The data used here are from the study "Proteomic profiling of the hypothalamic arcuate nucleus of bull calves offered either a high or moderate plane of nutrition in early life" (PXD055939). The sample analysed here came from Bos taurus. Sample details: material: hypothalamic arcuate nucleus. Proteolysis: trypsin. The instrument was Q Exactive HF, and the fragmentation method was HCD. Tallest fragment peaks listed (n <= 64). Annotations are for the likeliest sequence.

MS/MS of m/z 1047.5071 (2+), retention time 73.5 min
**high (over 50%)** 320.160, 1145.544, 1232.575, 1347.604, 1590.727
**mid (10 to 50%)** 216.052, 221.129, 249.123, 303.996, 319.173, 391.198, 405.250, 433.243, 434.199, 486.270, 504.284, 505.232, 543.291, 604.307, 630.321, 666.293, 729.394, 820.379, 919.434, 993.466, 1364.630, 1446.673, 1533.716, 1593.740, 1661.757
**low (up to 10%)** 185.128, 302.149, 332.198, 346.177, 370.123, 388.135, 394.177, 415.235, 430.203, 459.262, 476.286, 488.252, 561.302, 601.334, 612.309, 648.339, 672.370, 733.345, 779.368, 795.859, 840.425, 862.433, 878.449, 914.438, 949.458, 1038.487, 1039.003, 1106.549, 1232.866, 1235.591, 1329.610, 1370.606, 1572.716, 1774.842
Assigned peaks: 185.128 internal-AL, 221.129 a2, 249.123 b2, 302.149 b3-H2O, 319.173 y3, 320.160 b3, 332.198 internal-FAL, 405.250 a4, 415.235 b4-H2O, 433.243 b4, 434.199 y4, 476.286 a5, 486.270 b5-H2O, 504.284 b5, 505.232 y5, 543.291 b6-H2O, 561.302 b6, 604.307 y6, 630.321 b7-H2O, 648.339 b7, 729.394 b8-H2O, 733.345 y7, 795.859 y16++, 820.379 y8, 862.433 b9, 914.438 y19-H2O++, 919.434 y9, 949.458 b10, 1038.487 precursor-H2O++, 1039.003 precursor-NH3++, 1145.544 y11, 1232.575 y12, 1347.604 y13, 1446.673 y14, 1533.716 y15, 1572.716 y16-H2O, 1590.727 y16, 1661.757 y17, 1774.842 y18
Proposed peptide: TFALAGSVDSPEVSEVADSGR (0.99)
Modified residues: none; Calculated monoisotopic mass: 2092.9913 Da; Share of listed intensity explained: 79%; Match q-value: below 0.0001; Observed mass: 2093.000 Da